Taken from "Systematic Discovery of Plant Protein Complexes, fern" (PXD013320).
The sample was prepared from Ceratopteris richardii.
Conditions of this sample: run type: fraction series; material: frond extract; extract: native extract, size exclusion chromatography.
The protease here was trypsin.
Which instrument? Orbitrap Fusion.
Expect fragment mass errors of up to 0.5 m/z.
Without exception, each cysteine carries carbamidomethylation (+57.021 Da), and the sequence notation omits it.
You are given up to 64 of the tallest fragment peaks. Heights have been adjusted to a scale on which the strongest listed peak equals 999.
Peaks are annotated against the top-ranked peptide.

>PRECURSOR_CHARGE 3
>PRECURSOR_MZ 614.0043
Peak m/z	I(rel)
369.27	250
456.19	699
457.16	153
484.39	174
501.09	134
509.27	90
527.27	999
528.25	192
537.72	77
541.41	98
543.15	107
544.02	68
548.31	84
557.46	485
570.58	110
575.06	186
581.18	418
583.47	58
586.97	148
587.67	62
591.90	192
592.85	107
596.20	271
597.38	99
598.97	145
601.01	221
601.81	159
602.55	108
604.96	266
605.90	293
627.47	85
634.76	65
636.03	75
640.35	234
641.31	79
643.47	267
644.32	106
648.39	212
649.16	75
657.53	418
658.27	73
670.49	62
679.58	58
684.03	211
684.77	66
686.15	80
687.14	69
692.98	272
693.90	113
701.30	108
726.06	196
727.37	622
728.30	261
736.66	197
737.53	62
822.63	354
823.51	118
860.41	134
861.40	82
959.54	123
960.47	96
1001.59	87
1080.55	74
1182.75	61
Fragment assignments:
369.27 → y3
456.19 → y4
527.27 → y5
640.35 → y6
727.37 → y7
537.72 → y10++
686.15 → y13++
822.63 → y16++
581.18 → y17+++
557.46 → b11++
601.01 → b12++
657.53 → b13++
692.98 → b14++
736.66 → b15++
509.27 → y5-H2O
548.31 → b11-H2O++
591.90 → b12-H2O++
648.39 → b13-H2O++
684.03 → b14-H2O++
457.16 → y4 M+1
528.25 → y5 M+1
641.31 → y6 M+1
728.30 → y7 M+1
Proposed sequence: VPGTDAKPAYISIASPPR
Assignment confidence: 99%
Could also be: -
Modifications: none
Theoretical neutral mass: 1838.9890 Da
Error: +1.1 ppm
Matched intensity: 58%
Cleavages seen: 9 of 17
Protein: FAD-binding FR-type domain-containing protein (KP509_08G048700, A0A8T2UAA9)
Residues: 124-141
Observed mass: 1838.991 Da
Order not shown by the fragments: G3-D5, A6-P8, A9-I11, P16-R18